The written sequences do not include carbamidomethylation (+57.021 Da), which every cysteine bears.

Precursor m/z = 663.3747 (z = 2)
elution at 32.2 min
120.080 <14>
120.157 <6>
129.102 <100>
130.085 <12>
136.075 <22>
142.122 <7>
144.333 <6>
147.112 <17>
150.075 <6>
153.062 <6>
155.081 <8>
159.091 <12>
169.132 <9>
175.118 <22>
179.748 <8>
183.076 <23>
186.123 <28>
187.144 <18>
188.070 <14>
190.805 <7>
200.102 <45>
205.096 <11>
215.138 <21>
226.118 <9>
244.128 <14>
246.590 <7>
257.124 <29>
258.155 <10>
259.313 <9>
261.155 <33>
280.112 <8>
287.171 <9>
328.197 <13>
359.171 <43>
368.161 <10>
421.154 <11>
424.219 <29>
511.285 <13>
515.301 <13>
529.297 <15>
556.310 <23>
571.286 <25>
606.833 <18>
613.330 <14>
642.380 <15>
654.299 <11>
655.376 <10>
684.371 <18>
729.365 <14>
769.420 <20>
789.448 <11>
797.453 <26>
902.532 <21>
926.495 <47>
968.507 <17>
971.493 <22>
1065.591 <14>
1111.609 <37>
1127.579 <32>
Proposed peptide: LTGKEILFYNK
How sure: confident
PTMs: none | Precursor error: -3.2 ppm | Share of listed intensity explained: 54% | Bond coverage: 9 of 10 | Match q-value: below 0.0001 | Source protein: Oxygen sensor histidine kinase NreB (Fjoh_4627, A5FAZ2) | Organism: Flavobacterium johnsoniae | Neutral mass: 1324.735 Da
Ions assigned:
- y1-H2O+, 129.10
- y7+, 926.50
- y9+, 1111.61
- y2+, 261.16
- y3+, 424.22
- int(GK), 186.12
- y6+, 797.45
- y4+, 571.29
- y9++, 556.31
- immonium Y, 136.08
- b2+, 215.14
- b8+, 902.53
- y5+, 684.37
- a2+, 187.14
- y10++, 606.83
- y1+, 147.11
- b6+, 642.38
- b5+, 529.30
- y2-NH3+, 244.13
- b9+, 1065.59
- immonium F, 120.08
- b5-H2O+, 511.29
- y1-NH3+, 130.09
- int(TGK), 287.17
Apparently also in the isolation window: AQGVELKQNPGW (2+, m/z 663.84): b2+ 200.10, y1+ 205.10, b3+ 257.12, y3+ 359.17, y6+ 729.37, b9+ 968.51, y8+ 971.49, y10+ 1127.58

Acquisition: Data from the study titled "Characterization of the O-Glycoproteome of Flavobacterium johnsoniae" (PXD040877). The sample is from Flavobacterium johnsoniae UW101. Experimental condition: strain: UW101; extract: SDS-PAGE gel bands, trypsin digest. Digest: trypsin. Spectra were acquired on Orbitrap Fusion Lumos.